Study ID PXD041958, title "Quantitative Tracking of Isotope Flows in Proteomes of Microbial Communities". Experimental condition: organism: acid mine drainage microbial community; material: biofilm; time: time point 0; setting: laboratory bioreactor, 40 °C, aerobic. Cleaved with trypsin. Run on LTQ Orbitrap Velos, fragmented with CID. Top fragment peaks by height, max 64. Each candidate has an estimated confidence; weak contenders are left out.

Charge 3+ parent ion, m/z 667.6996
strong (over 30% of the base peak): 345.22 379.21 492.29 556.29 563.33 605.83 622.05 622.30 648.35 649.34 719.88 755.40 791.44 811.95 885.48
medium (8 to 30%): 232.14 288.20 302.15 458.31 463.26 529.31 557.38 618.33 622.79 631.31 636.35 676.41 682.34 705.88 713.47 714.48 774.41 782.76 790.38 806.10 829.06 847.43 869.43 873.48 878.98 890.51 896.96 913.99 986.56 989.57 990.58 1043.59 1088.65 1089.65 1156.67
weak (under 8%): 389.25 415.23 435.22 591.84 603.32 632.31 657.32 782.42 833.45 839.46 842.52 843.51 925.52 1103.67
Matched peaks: {"y2+ +GR": 232.14, "y3+ +F": 379.21, "y4+ +L": 492.29, "y5+ +A": 563.33, "y6+ +I": 676.41, "y7+ +D": 791.44, "y8+ +V": 890.51, "y17++": 878.98, "b5+": 529.31, "b9+": 925.52, "b9++": 463.26, "b11++ +DA": 556.29, "b12++ +V": 605.83, "b14++ +DI": 719.88, "b16++ +AL": 811.95, "b17++ +F": 885.48, "b18++ +G": 913.99, "y7-NH3+": 774.41, "y8-NH3+": 873.48}
Candidate: MIGKVPEGIDAVDIALFGR - 99%
Modifications: none; Formula: C90H149N23O26S; Explained intensity: 45%; Bonds covered: 11 of 18; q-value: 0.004